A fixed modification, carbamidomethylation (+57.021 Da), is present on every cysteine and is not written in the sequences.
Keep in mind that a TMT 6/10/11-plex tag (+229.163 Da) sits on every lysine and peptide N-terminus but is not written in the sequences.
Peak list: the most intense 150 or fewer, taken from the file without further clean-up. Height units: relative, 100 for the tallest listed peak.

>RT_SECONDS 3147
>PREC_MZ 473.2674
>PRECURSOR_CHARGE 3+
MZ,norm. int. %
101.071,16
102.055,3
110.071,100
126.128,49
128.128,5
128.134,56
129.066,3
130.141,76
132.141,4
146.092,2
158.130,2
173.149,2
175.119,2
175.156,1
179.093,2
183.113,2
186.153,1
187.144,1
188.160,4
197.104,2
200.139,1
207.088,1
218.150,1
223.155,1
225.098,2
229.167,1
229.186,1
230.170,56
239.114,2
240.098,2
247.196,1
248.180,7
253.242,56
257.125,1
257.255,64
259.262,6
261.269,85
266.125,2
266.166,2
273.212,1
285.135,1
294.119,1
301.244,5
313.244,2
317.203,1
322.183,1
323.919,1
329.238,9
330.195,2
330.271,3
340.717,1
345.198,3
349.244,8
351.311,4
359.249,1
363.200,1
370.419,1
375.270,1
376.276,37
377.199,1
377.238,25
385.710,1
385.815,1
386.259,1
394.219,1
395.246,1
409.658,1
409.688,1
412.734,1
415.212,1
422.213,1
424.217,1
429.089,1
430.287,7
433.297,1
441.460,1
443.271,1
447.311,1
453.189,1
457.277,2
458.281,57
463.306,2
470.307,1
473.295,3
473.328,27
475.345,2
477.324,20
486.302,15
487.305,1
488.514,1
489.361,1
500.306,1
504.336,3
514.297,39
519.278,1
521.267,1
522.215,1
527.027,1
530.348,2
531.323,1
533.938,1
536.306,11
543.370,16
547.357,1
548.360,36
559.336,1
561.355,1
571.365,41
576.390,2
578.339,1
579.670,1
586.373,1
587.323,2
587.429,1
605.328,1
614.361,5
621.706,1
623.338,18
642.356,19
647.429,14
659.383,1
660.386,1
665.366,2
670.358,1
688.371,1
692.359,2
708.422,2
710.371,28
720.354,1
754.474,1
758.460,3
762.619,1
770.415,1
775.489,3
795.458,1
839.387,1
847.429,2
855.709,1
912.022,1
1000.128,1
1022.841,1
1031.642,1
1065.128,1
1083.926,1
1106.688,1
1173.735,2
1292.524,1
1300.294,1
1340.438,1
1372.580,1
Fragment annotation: y1 at 376.276 | y2 at 536.306 | y3 at 623.338 | y4 at 710.371 | y5 at 847.429 | y5++ at 424.217 | b1 at 329.238 | b2 at 458.281 | b3 at 571.365 | b4 at 708.422 | b5 at 795.458 | y1-NH3 at 359.249 | y2-NH3 at 519.278 | y3-H2O at 605.328 | y4-H2O at 692.359 | y5-H2O++ at 415.212 | a1 at 301.244 | a2 at 430.287 | a3 at 543.370 | immonium E at 102.055 | immonium H at 110.071 | intact tag at 230.170 | reporter at 126.128 | reporter at 128.128 | reporter at 128.134 | reporter at 130.141
Best hit: VELHSSCK (secure)
Chemical formula: C55[13C]8H106N14[15N]2O18S
Calculated monoisotopic mass: 1416.7801 Da
Precursor error: +0.2 ppm
Cleavages seen: 7 of 7
Protein match: Transcription elongation factor SPT5 (MGAL_10B093014, A0A8B6DXZ5)
Species: Mytilus galloprovincialis
Precursor neutral mass: 1416.780 Da
Stretches of unproven order: none
Probable second peptide in the scan: FHQQVATK/3 at m/z 472.95, with y2 at 477.324 | b2 at 514.297 | y3 at 548.360 | b3 at 642.356 | y4 at 647.429 | b4 at 770.415 | y5 at 775.489

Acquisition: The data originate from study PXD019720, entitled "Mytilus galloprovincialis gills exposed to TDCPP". organism=Mytilus galloprovincialis. Protease for the digest: trypsin. Instrument | LTQ Orbitrap Elite.